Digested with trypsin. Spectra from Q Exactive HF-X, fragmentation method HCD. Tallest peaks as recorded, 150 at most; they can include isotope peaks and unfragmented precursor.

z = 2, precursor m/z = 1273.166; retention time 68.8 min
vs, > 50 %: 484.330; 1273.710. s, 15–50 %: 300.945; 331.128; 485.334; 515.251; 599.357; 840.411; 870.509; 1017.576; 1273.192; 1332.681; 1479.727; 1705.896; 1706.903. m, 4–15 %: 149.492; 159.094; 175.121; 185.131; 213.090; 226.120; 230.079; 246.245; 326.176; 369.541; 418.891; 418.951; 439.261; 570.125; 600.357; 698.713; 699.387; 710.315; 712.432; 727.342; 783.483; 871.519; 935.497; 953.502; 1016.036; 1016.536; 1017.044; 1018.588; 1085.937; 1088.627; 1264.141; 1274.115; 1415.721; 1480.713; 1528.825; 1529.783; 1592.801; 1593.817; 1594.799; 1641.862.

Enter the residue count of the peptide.
A total of 23 residues.

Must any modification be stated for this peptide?
Yes, it has oxidation on M11.

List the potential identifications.
ALTNDPDILLM[Oxidation]DEAFSALDPLVR
Match confidence: 0.99
Competing matches: n/a

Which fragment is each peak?
484.330 y4, 485.334 y4 13C, 599.357 y5, 870.509 y8, 331.128 int TND, 1332.681 y12, 1017.576 y9, 515.251 b5, 840.411 b8, 1706.903 y15 13C, 1479.727 y13, 1705.896 y15, 1592.801 y14, 1593.817 y14 13C, 1016.536 y18 2+ 13C, 175.121 y1, 1016.036 y18 2+, 1088.627 y10, 871.519 y8 13C, 953.502 b9, 326.176 int PDI, 439.261 int PDIL, 710.315 b7-NH3, 935.497 b9-H2O, 712.432 y6, 783.483 y7, 185.131 b2, 1264.141 p-H2O 2+, 1018.588 y9 13C, 1017.044 y18 2+ 13C2, 727.342 b7, 1415.721 y13-CH4SO, 213.090 int DP, 600.357 y5 13C, 230.079 int ND

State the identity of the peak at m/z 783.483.
Ion y7 is the peak at m/z 783.483: the last 7 residues (ALDPLVR), charge 1+.